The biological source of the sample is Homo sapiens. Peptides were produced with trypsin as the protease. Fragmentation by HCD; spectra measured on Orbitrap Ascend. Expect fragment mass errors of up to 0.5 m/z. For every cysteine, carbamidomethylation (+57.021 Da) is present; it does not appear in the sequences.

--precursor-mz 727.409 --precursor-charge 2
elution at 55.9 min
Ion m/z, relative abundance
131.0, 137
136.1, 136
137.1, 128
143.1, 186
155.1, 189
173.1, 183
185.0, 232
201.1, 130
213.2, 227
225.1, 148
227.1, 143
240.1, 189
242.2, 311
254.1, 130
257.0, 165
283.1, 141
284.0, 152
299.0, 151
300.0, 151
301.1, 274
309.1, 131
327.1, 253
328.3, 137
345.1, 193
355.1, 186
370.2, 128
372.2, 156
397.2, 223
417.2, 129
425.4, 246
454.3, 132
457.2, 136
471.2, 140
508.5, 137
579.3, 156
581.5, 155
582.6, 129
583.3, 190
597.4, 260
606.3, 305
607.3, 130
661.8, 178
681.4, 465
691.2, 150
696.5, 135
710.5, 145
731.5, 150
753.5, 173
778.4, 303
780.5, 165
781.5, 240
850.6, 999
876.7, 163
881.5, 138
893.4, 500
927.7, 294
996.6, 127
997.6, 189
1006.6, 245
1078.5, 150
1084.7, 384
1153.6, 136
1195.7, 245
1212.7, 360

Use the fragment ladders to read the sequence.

Precursor m/z = 727.409, charge = 2+, neutral mass = 1452.803 Da.

Start at 19.018 (water plus a proton) and follow the y series from the C-terminus:
y 155.1: +136.1 = a gap of unknown composition
y 454.3: +299.2 = possibly L/I + W (order not shown)
y 583.3: +129.0 = E
y 696.5: +113.2 = L/I
y 753.5: +57.0 = G
y 850.6: +97.1 = P
y 997.6: +147.0 = F
y 1084.7: +87.1 = S
y 1212.7: +128.0 = K/Q
Gap from the last y ion to MH+: 241.1 = possibly K/Q + L/I (order not shown)

b series, reading in from the N-terminus, initial value a proton (1.007):
b2 242.2: +241.2 = possibly K/Q + L/I (order not shown)
b3 370.2: +128.0 = K/Q
b4 457.2: +87.0 = S

Putting the steps together: <241.2>(K/Q)SFPGLE<299.2><136.1>. This is not a full sequence. Any L could be I.

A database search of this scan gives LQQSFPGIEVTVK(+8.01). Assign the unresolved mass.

241.2 = LQ (calculated 241.143)
299.2 = VTV (calculated 299.185)
136.1 = K(+8.01) (calculated 136.109)
Whole peptide: calculated 1452.807 Da, measured 1452.803.

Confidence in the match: very strong, 99%
Annotated peaks: 155.1 y1, 225.1 b2-NH3, 242.2 b2, 370.2 b3, 454.3 y4, 457.2 b4, 583.3 y5, 696.5 y6, 753.5 y7, 850.6 y8, 997.6 y9, 1084.7 y10, 1195.7 y11-NH3, 1212.7 y11